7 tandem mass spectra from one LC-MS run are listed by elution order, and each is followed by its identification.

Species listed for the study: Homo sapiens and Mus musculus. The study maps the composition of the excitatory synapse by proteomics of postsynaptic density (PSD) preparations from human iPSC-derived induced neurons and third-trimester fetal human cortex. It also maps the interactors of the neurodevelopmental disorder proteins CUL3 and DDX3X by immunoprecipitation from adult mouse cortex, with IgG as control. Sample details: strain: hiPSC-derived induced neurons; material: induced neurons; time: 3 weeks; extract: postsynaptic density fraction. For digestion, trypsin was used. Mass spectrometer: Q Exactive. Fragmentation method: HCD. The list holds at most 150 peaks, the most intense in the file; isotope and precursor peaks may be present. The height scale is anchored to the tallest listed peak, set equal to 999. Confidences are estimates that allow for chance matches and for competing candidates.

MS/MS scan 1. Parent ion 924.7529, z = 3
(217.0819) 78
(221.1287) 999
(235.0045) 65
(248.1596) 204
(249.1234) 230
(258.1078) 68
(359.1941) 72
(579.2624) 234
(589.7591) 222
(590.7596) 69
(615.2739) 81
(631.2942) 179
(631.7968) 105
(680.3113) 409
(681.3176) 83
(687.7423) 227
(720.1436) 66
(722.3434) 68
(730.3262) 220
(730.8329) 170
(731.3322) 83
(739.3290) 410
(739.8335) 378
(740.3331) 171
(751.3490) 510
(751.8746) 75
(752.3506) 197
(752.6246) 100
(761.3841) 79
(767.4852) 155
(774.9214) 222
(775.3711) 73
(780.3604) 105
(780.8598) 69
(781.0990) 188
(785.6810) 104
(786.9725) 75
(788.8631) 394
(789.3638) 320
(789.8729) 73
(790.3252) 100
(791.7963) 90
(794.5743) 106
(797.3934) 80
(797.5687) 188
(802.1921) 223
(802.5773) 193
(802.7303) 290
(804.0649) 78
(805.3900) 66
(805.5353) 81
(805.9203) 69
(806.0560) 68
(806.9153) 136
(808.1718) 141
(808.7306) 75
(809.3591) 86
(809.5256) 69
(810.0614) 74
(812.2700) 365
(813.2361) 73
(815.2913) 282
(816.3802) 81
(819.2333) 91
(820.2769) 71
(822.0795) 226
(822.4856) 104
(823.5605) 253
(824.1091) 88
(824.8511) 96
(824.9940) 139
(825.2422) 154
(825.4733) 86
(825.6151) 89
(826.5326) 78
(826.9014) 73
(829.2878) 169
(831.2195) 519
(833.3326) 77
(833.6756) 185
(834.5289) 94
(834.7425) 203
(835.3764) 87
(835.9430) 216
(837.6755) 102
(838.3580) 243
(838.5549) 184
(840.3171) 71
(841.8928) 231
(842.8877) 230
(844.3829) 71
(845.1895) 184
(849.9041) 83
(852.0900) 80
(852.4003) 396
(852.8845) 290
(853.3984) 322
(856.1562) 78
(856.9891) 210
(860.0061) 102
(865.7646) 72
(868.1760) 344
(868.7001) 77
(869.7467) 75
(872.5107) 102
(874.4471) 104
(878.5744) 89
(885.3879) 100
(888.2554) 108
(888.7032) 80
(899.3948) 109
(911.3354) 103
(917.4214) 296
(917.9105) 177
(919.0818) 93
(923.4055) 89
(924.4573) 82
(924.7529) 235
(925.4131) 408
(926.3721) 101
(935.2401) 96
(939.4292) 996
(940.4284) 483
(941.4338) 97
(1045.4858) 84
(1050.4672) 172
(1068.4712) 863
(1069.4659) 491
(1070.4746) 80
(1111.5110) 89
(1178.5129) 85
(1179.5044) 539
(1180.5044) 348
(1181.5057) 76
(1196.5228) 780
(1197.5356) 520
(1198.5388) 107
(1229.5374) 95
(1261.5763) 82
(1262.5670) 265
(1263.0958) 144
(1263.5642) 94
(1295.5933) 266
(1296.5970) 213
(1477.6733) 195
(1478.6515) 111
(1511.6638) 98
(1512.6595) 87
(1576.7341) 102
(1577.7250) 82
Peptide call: TFGSSAHKTQTDSEVQESTATSDETK
Probability: 0.99
Intensity explained: 55%; Backbone bonds with an ion: 13 of 25
Marked peaks:
217.0819,TD internal
221.1287,a2
248.1596,y2
249.1234,b2
258.1078,QE internal
359.1941,y3-H2O
579.2624,y5
589.7591,y11-H2O^2
631.2942,b12^2
631.7968,b12^2 iso1
680.3113,y6
681.3176,y6 iso1
730.3262,b14-H2O^2
730.8329,b14-H2O^2 iso1
731.3322,b14-H2O^2 iso2
739.3290,b14^2
739.8335,b14^2 iso1
740.3331,b14^2 iso2
751.3490,y7
752.3506,y7 iso1
780.3604,b15-NH3^2
780.8598,b15-NH3^2 iso1
788.8631,b15^2
789.3638,b15^2 iso1
835.3764,y8-NH3
844.3829,b16-NH3^2
852.4003,y8
852.8845,b16^2
853.3984,y8 iso1
917.4214,b17^2
919.0818,parent-NH3^3
924.7529,parent^3
939.4292,y9
940.4284,y9 iso1
941.4338,y9 iso2
1045.4858,b10
1050.4672,y10-H2O
1068.4712,y10
1069.4659,y10 iso1
1070.4746,y10 iso2
1111.5110,y20^2
1178.5129,y11-H2O
1179.5044,y11-NH3
1180.5044,y11-NH3 iso1
1181.5057,y11-NH3 iso2
1196.5228,y11
1197.5356,y11 iso1
1198.5388,y11 iso2
1261.5763,b12
1262.5670,y24^2
1295.5933,y12
1296.5970,y12 iso1
1477.6733,b14
1511.6638,y14
1512.6595,y14 iso1
1576.7341,b15
1577.7250,b15 iso1

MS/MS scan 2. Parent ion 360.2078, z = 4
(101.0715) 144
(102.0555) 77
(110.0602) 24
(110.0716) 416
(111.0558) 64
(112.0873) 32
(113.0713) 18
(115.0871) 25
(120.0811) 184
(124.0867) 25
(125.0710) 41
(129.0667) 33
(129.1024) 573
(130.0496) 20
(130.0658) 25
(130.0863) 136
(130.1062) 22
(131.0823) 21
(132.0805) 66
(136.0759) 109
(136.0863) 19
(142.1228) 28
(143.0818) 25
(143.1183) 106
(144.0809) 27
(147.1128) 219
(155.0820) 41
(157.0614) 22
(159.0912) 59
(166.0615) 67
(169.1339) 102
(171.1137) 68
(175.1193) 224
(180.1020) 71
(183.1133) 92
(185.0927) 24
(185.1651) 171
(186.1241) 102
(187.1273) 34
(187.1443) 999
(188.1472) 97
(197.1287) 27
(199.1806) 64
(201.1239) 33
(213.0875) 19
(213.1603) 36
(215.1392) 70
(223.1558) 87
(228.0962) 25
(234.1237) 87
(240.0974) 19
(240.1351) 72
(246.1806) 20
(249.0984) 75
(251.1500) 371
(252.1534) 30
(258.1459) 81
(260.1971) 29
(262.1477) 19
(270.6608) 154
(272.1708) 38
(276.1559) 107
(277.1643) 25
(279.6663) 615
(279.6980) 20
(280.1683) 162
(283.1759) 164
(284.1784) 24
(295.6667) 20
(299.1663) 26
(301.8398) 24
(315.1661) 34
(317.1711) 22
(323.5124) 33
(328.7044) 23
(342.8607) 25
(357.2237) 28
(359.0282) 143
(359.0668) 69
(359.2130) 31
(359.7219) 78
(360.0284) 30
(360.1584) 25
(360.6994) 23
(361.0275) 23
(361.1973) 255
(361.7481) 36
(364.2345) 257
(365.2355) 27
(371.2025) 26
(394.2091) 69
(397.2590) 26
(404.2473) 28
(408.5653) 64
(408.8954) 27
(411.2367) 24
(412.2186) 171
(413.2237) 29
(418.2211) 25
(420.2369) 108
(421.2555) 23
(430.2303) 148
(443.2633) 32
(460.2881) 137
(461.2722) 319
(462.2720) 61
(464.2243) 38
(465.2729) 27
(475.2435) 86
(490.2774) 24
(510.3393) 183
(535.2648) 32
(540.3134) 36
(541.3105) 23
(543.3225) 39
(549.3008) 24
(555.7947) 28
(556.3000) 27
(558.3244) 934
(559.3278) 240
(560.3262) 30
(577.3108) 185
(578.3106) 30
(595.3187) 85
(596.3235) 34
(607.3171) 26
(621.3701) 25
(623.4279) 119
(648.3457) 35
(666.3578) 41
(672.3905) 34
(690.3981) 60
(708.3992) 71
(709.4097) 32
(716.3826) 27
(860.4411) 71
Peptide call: TLLHLGSSAPGKEK
Probability: 0.99
Intensity explained: 59%; Backbone bonds with an ion: 10 of 13
Marked peaks:
102.0555,immonium E
110.0716,immonium H
129.1024,y1-H2O
130.0658,y2-NH3^2
130.0863,y1-NH3
143.1183,LG-CO internal
147.1128,y1
155.0820,PG internal
171.1137,LG internal
186.1241,GK internal
187.1273,GK internal iso1
187.1443,a2
188.1472,a2 iso1
197.1287,b2-H2O
215.1392,b2
223.1558,LH-CO internal
251.1500,LH internal
252.1534,LH internal iso1
258.1459,y2-H2O
270.6608,y5-H2O^2
276.1559,y2
279.6663,y5^2
280.1683,y5^2 iso1
283.1759,PGK internal
284.1784,PGK internal iso1
315.1661,GKE internal
364.2345,LLH internal
365.2355,LLH internal iso1
404.2473,y3
408.5653,y12^3
412.2186,PGKE internal
413.2237,PGKE internal iso1
421.2555,LHLG internal
443.2633,y4-H2O
461.2722,y4
462.2720,y4 iso1
465.2729,b4
540.3134,y5-H2O
555.7947,y11^2
556.3000,y11^2 iso1
558.3244,y5
559.3278,y5 iso1
560.3262,y5 iso2
716.3826,y7
860.4411,y9

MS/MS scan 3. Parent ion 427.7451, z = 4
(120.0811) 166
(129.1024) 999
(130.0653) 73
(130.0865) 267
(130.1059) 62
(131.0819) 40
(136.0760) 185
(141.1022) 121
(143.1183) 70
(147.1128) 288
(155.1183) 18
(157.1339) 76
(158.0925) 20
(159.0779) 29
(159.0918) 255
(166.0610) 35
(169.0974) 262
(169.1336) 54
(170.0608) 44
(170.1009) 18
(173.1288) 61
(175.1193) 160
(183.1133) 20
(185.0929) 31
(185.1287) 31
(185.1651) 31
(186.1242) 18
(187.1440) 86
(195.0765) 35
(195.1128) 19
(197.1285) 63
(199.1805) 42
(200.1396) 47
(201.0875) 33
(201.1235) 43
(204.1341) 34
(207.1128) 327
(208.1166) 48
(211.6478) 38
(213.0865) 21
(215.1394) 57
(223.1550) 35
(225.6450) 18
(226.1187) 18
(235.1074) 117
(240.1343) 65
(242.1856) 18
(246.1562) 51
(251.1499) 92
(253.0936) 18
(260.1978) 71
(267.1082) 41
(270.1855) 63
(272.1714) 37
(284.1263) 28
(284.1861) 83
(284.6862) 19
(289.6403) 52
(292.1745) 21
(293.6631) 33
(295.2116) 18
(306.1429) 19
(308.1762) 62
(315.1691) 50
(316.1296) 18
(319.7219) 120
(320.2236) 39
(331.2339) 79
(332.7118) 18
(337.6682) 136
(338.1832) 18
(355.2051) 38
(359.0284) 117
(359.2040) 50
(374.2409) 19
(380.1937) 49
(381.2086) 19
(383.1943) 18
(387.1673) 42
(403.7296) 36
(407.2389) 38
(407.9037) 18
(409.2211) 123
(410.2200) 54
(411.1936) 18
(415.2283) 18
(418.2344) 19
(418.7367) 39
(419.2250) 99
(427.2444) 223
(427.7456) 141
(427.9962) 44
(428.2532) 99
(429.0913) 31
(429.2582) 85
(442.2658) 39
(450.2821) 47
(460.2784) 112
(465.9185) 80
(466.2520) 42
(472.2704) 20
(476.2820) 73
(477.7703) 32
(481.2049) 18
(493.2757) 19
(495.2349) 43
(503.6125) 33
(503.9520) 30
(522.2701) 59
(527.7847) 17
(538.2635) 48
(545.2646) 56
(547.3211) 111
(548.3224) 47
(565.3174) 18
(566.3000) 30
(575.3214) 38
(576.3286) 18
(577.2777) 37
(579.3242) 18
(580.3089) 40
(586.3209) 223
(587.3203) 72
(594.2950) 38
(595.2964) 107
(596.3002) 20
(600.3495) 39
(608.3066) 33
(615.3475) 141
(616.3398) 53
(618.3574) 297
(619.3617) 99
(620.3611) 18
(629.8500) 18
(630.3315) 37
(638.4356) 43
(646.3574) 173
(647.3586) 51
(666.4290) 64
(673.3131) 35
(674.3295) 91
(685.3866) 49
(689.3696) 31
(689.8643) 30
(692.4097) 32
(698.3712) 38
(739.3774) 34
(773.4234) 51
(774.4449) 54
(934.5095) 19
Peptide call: AKLHELNQKWEALK
Probability: 0.99
Intensity explained: 33%; Backbone bonds with an ion: 12 of 13
Marked peaks:
129.1024,y1-H2O
130.0865,y1-NH3
130.1059,y1-H2O iso1
147.1128,y1
159.0918,immonium W
183.1133,b2-NH3
200.1396,b2
225.6450,b4^2
242.1856,y2-H2O
260.1978,y2
295.2116,b3-H2O
315.1691,y5-NH3^2
331.2339,y3
380.1937,LHE internal
387.1673,WEA internal
403.7296,b7^2
427.7456,parent^4
427.9962,parent^4 iso1
442.2658,y4-H2O
450.2821,b4
460.2784,y4
465.9185,y11^3
466.2520,y11^3 iso1
493.2757,LHEL internal
503.6125,y12^3
565.3174,y9^2
579.3242,b5
616.3398,b10-NH3^2
629.8500,y10^2
646.3574,y5
647.3586,y5 iso1
689.3696,b11^2
692.4097,b6
698.3712,y11^2
774.4449,y6
934.5095,b8
Likely also present: SFAATISR (2+, m/z 426.73): y1 175.1193, b2 235.1074, b3 306.1429, y4 476.2820, y5 547.3211, y6 618.3574

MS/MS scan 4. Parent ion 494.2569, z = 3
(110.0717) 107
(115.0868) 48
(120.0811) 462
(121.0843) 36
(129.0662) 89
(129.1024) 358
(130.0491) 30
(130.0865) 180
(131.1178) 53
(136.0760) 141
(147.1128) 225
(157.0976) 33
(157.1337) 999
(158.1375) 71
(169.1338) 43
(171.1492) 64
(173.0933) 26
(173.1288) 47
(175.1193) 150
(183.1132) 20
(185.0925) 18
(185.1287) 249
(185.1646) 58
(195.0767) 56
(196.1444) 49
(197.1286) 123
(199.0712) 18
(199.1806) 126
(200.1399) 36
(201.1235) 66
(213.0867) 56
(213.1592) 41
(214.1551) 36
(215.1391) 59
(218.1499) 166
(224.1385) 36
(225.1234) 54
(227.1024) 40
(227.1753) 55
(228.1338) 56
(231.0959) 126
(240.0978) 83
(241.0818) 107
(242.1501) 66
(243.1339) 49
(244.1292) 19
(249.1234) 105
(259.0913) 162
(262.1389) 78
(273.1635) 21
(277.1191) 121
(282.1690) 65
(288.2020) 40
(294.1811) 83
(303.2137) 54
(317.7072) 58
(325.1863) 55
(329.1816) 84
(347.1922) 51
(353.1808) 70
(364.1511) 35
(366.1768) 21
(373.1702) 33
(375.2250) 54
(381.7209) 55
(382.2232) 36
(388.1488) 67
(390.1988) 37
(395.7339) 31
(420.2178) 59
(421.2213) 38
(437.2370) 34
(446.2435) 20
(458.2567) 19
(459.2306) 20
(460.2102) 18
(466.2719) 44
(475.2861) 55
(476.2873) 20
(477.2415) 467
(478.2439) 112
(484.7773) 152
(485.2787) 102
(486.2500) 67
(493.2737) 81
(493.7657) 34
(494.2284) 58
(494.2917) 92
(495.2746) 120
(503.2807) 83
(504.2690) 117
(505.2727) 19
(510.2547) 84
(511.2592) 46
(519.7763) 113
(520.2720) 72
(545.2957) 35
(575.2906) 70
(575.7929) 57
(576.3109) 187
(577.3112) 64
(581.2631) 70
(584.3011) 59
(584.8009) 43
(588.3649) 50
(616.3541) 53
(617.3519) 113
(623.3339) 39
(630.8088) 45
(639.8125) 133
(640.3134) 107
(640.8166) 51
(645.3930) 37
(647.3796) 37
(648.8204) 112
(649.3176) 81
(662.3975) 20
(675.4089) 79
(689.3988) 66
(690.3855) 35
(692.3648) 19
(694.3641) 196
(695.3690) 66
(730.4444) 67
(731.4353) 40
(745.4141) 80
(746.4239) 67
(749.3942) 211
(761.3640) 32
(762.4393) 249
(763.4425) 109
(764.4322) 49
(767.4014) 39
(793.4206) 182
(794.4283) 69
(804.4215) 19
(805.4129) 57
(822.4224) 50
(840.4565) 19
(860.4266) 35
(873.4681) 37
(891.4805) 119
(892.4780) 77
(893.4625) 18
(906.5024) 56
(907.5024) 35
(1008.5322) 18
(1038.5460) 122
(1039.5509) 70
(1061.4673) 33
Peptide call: AIEEFESSLKEAK
Probability: 0.99
Intensity explained: 41%; Backbone bonds with an ion: 10 of 12
Marked peaks:
120.0811,immonium F
121.0843,immonium F iso1
129.1024,y1-H2O
130.0865,y1-NH3
147.1128,y1
157.1337,a2
158.1375,a2 iso1
185.1287,b2
200.1399,y2-H2O
201.1235,y2-NH3
218.1499,y2
329.1816,y3-H2O
347.1922,y3
364.1511,FES internal
381.7209,y7^2
382.2232,y7^2 iso1
437.2370,y8-H2O^2
446.2435,y8^2
458.2567,y4-NH3
475.2861,y4
476.2873,y4 iso1
519.7763,y9^2
575.2906,y10-H2O^2
575.7929,y10-H2O^2 iso1
584.3011,y10^2
584.8009,y10^2 iso1
639.8125,y11-H2O^2
640.3134,y11-H2O^2 iso1
640.8166,y11-H2O^2 iso2
648.8204,y11^2
649.3176,y11^2 iso1
675.4089,y6
745.4141,y7-NH3
746.4239,y7-NH3 iso1
762.4393,y7
763.4425,y7 iso1
873.4681,y8-H2O
891.4805,y8
892.4780,y8 iso1
1038.5460,y9
1039.5509,y9 iso1
Likely also present: SQIHDIVLVGGSTR (3+, m/z 494.61): y1 175.1193, y4 420.2178, y5 477.2415, y6 576.3109, y7 689.3988, b7 793.4206, b8 906.5024

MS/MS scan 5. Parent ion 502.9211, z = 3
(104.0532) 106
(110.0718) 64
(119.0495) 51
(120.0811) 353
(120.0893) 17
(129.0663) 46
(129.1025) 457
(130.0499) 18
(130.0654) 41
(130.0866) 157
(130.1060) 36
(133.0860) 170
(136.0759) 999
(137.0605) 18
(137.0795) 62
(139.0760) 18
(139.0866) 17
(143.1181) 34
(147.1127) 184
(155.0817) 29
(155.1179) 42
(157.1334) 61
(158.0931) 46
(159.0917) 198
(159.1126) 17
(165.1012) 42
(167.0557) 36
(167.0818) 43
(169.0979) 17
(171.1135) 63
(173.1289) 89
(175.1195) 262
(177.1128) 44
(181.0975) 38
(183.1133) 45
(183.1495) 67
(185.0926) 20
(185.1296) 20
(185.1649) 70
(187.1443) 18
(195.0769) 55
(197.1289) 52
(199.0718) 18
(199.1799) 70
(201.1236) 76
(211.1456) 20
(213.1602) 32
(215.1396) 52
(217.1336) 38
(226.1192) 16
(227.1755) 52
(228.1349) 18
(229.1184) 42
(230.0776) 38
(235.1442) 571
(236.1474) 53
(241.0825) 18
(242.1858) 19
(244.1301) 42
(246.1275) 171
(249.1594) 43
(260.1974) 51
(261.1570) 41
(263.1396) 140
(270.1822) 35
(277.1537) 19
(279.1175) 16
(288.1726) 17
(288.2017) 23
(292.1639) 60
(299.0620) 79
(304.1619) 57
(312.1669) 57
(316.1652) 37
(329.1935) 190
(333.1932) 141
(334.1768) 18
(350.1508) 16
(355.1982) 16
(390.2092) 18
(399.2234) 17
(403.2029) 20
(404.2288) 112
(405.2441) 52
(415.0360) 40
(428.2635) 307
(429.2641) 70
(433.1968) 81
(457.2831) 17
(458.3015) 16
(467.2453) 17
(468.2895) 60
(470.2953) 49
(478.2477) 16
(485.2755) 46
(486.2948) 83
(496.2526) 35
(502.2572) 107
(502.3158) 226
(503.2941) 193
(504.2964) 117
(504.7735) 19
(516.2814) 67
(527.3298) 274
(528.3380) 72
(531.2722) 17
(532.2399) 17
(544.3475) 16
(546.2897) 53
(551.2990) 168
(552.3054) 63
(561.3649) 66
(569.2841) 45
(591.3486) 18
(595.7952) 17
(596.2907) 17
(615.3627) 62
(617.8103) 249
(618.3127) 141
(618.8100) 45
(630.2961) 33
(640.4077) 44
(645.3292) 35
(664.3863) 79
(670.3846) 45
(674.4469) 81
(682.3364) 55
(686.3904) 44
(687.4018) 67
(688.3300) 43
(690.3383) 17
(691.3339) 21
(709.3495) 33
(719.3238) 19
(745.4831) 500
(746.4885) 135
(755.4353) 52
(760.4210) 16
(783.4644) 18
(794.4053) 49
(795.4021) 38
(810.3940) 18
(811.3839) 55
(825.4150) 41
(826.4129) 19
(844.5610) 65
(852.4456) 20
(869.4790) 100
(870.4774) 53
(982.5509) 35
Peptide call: YKLYQEMFAWK
Probability: 0.99
Intensity explained: 29%; Backbone bonds with an ion: 8 of 10
Marked peaks:
104.0532,immonium M
120.0811,immonium F
129.1025,y1-H2O
130.0866,y1-NH3
136.0759,immonium Y
137.0795,immonium Y iso1
147.1127,y1
159.0917,immonium W
292.1639,b2
316.1652,y2-NH3
333.1932,y2
350.1508,MFA internal
404.2288,y3
405.2441,b3
551.2990,y4
552.3054,y4 iso1
682.3364,y5
811.3839,y6
825.4150,b6
826.4129,b6 iso1

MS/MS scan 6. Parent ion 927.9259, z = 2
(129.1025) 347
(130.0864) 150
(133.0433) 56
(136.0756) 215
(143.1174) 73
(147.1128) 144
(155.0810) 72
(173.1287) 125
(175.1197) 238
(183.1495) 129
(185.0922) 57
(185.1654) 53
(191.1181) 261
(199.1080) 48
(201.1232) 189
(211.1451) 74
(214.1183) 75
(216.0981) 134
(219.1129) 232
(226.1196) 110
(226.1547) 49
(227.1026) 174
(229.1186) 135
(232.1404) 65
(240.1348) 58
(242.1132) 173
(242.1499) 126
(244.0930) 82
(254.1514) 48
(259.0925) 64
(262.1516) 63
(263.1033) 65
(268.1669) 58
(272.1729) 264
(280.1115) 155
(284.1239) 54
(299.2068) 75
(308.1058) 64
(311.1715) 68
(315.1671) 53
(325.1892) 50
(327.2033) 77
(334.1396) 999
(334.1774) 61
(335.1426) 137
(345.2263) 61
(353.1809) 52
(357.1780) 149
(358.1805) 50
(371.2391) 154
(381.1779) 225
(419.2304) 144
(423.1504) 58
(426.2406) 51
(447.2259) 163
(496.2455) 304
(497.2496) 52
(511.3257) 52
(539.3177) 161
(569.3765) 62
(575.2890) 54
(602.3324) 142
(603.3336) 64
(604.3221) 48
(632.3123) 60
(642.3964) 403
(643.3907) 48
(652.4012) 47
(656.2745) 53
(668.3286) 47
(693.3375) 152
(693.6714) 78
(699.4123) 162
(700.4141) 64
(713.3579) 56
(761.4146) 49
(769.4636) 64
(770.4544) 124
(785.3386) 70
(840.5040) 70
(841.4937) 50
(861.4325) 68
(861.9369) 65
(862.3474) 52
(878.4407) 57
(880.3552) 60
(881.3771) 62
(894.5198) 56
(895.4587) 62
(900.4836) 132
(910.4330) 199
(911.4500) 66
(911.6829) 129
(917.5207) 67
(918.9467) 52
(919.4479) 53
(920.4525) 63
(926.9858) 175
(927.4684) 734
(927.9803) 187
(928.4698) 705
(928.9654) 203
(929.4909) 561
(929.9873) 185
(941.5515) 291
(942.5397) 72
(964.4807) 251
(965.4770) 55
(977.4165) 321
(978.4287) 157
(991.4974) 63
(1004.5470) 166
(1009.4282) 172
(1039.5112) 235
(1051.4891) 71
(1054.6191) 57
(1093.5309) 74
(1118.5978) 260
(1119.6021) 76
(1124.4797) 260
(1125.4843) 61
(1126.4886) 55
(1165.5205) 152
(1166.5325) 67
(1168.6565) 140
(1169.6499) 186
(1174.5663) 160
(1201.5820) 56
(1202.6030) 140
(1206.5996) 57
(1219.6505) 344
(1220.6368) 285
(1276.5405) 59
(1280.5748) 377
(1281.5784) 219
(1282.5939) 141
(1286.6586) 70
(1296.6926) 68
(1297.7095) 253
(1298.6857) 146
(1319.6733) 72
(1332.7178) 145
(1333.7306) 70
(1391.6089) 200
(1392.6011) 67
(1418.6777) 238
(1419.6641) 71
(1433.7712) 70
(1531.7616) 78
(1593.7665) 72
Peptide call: AFDLQGVFPHSC(+57.02)PGPEP
Probability: 0.99
Intensity explained: 24%; Backbone bonds with an ion: 10 of 16
Marked peaks:
133.0433,immonium C(cam)
191.1181,a2
219.1129,b2
227.1026,y2-H2O
284.1239,GPE internal
334.1396,b3
335.1426,b3 iso1
357.1780,DLQ internal
358.1805,DLQ internal iso1
381.1779,y4-H2O
419.2304,a4
447.2259,b4
496.2455,y5
497.2496,y5 iso1
575.2890,b5
632.3123,b6
656.2745,y6
713.3579,b7-H2O
862.3474,y8-H2O
878.4407,b8
880.3552,y8
977.4165,y9
1124.4797,y10
1125.4843,y10 iso1
1126.4886,y10 iso2
1280.5748,y12
1281.5784,y12 iso1
1391.6089,y13-NH3
1392.6011,y13-NH3 iso1

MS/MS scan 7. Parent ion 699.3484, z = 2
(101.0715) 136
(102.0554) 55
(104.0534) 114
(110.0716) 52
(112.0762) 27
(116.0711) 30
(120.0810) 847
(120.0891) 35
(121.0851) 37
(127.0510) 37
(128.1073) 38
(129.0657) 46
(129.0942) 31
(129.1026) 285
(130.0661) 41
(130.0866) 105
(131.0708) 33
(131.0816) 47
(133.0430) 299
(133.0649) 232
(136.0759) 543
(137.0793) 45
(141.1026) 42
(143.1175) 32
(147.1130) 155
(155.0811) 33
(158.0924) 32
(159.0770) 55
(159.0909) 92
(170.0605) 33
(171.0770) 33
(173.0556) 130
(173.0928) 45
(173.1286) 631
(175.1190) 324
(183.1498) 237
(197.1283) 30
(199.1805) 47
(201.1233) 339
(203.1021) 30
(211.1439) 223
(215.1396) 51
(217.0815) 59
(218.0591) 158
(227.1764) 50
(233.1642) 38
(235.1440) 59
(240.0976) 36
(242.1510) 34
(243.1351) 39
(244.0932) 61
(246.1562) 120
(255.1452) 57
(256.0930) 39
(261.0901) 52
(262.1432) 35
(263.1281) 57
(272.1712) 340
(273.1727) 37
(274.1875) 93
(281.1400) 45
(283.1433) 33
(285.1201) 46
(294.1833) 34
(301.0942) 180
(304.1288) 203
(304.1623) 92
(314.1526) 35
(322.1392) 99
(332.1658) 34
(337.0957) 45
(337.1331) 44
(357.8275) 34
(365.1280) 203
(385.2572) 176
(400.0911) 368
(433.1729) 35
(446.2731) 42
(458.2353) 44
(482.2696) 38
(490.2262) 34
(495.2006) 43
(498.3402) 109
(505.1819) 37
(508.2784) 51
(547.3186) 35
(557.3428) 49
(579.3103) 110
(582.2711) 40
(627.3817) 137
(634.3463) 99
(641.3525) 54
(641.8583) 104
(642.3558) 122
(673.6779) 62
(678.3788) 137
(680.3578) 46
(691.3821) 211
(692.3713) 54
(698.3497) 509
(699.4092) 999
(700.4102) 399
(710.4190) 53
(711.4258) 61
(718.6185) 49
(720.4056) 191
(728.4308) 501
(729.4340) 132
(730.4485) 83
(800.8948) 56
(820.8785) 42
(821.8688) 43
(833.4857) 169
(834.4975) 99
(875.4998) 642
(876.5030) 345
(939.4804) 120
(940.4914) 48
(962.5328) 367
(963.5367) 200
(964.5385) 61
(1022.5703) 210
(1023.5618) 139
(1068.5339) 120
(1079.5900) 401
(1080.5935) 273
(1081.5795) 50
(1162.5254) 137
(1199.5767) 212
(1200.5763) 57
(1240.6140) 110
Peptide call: ASC(+57.02)GFFTELLPR
Probability: 0.99
Intensity explained: 32%; Backbone bonds with an ion: 10 of 11
Marked peaks:
102.0554,immonium E
120.0810,immonium F
121.0851,immonium F iso1
131.0816,a2
133.0430,immonium C(cam)
158.0924,y1-NH3
159.0770,b2
175.1190,y1
255.1452,y2-NH3
272.1712,y2
273.1727,y2 iso1
301.0942,b3-H2O
365.1280,C(+57.02)GF internal
385.2572,y3
498.3402,y4
505.1819,b5-H2O
627.3817,y5
710.4190,y6-H2O
728.4308,y6
729.4340,y6 iso1
875.4998,y7
876.5030,y7 iso1
1022.5703,y8
1079.5900,y9
1080.5935,y9 iso1